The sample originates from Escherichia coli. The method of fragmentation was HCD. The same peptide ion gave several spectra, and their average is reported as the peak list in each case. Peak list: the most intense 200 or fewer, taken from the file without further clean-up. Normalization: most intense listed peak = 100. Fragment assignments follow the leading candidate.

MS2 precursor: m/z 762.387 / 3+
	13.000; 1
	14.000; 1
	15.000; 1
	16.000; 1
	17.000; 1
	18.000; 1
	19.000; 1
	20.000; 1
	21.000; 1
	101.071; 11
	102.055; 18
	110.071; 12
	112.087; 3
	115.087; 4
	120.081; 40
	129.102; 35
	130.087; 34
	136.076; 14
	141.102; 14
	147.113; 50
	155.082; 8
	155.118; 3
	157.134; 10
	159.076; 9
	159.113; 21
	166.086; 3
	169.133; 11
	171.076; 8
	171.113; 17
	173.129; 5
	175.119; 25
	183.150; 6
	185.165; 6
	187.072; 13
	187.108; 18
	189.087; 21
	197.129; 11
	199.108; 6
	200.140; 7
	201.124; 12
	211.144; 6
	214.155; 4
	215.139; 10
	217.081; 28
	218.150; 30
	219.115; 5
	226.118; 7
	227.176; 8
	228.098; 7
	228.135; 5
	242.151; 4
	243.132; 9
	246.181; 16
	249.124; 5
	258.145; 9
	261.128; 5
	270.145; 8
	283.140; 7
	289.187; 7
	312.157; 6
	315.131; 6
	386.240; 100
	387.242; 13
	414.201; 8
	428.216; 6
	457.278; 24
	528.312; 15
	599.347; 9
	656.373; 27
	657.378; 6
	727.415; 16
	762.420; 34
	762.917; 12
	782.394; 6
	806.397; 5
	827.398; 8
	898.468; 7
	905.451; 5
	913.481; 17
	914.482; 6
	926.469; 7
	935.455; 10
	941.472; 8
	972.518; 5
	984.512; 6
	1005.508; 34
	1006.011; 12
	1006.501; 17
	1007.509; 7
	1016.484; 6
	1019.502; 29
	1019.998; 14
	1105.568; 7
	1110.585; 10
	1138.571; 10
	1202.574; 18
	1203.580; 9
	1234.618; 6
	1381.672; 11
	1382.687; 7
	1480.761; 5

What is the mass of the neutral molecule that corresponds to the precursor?
2284.139 Da [(m/z − 1.00728) × 3].

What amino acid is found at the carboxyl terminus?
Lysine, K.

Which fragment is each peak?
immonium E (102.055), immonium F (120.081), y1-18 (129.102), y1-17 (130.087), y1 (147.113), TG internal (159.076), a2 (159.113), ST-18 internal (171.076), VA internal (171.113), GE internal (187.072), b2 (187.108), ST internal (189.087), y2-18 (200.140), y2-17 (201.124), y2 (218.150), LI internal (227.176), VAG internal (228.135), GSL internal (258.145), IM(ox) internal (261.128), b3-18 (270.145), y3 (289.187), GEAG internal (315.131), y4 (386.240), y4 M+1 (387.242), b5-18 (414.201), y5 (457.278), y6 (528.312), y7 (599.347), y8 (656.373), y8 M+1 (657.378), y9 (727.415), y11 (913.481), y11 M+1 (914.482), y12 (984.512), b11-64 (1138.571), b11 (1202.574), b11 M+1 (1203.580), y15 (1381.672), y15 M+1 (1382.687)

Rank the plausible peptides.
VSTGSLIM(ox)VFEVAGEAGAAAPAAK and a sodium ion in place of a proton (+21.982 Da), position not fixed by the fragments
Certainty: 0.99

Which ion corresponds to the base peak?
Identity of m/z 386.240: y4 - the last 4 residues (PAAK), charge 1+.

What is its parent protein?
Dihydrolipoyllysine-residue acetyltransferase component of pyruvate dehydrogenase complex (aceF, P06959), residues 168 to 191.

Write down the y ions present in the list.
y1, y2, y3, y4, y5, y6, y7, y8, y9, y11, y12 and y15.